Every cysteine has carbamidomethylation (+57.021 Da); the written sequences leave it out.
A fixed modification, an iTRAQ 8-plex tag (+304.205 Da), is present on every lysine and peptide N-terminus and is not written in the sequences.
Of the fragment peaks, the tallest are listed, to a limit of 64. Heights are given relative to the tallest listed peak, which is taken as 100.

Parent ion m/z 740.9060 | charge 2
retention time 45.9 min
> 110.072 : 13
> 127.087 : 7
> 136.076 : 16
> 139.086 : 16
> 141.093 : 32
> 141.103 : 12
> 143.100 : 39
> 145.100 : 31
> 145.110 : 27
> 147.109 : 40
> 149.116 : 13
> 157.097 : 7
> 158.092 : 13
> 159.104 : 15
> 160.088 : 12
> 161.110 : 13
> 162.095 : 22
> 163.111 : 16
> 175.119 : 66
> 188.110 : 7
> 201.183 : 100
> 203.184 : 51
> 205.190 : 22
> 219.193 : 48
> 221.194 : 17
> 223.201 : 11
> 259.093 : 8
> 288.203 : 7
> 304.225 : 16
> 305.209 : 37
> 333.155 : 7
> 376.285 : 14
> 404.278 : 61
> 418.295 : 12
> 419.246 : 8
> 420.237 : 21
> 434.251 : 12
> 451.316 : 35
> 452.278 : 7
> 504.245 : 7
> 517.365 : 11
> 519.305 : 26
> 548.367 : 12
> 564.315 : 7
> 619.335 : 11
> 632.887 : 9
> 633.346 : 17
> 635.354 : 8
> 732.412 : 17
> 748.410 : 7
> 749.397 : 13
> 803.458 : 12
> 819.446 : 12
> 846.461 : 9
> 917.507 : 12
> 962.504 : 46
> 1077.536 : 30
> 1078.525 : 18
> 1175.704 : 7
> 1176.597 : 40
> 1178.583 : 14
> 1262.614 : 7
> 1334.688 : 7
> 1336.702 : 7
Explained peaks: 175.119 is y1 | 404.278 is b1 | 962.504 is y8 | 1077.536 is y9 | 519.305 is b2 | 732.412 is b4 | 633.346 is b3 | 376.285 is a1 | 749.397 is y6 | 158.092 is y1-NH3 | 917.507 is b6 | 846.461 is b5 | 635.354 is y5 | 333.155 is internal NAF | 564.315 is y4
Shortlist:
* VDNVNAFIER (0.99)
Molecular formula: C58[13C]7H105N18[15N]O20
Error: -0.9 ppm
Intensity explained: 27%
Cleavages seen: 7 of 9
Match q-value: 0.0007
Protein: Spectrin beta chain, erythrocytic (SPTB, P11277)
Protein positions: 1747-1756
Order not shown by the fragments: F7-E9

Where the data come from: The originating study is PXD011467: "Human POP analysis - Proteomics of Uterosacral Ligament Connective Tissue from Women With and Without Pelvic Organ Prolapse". Source species: Homo sapiens. Recorded for this sample: material: uterosacral ligament connective tissue. The protein sample was treated with trypsin for digestion. The data come from Q Exactive.